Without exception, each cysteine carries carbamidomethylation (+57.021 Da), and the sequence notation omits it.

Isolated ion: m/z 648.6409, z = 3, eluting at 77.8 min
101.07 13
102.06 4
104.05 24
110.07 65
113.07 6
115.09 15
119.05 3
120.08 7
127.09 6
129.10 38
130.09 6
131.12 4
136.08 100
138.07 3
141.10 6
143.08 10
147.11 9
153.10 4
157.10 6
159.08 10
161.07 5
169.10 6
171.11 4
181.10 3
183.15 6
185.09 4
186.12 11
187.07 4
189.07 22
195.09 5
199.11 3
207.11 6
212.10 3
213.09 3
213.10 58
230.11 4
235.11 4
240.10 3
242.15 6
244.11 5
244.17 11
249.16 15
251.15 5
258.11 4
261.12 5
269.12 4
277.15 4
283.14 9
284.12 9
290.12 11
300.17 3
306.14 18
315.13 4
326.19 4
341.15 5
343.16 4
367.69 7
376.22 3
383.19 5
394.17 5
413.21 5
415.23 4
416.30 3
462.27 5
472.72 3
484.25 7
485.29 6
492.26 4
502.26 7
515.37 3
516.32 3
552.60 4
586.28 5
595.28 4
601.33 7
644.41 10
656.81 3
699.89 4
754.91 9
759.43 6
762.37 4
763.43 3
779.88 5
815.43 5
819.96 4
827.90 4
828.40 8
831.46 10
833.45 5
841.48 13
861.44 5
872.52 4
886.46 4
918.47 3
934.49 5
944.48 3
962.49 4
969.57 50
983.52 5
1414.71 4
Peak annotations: 213.10 (y2) | 326.19 (y3) | 413.21 (y4) | 207.11 (y4²⁺) | 484.25 (y5) | 827.90 (y15²⁺) | 189.07 (b2) | 290.12 (b3) | 195.09 (y2-H2O) | 595.28 (y6-NH3) | 161.07 (a2) | 343.16 (int. GTPS) | 101.07 (immonium Q) | 102.06 (immonium E) | 104.05 (immonium M) | 110.07 (immonium H) | 828.40 (y15²⁺ M+1)
What it could be:
  MGTPSCNRLSEVQASLHG: very likely, 90%
Elemental formula: C78H130N26O28S2 | Monoisotopic mass: 1942.8989 Da | Explained intensity: 28% | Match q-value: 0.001 | Species: Mus musculus | Neutral mass: 1942.901 Da | Stretches of unproven order: M1-G2, P4-Q13, H17-G18
Likely interfering peptide: LGCRQFVTPADVVSGNPK, charge 3, m/z 649.00; its peaks: 147.11 (y1) | 171.11 (b2) | 244.17 (y2) | 415.23 (y4) | 502.26 (y5) | 601.33 (y6) | 762.37 (b6) | 861.44 (b7) | 886.46 (y9) | 962.49 (b8) | 983.52 (y10)

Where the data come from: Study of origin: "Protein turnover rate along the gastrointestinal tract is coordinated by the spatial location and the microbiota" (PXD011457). Origin (species): Mus musculus. Proteins were cut into peptides with trypsin. Which fragmentation method? HCD.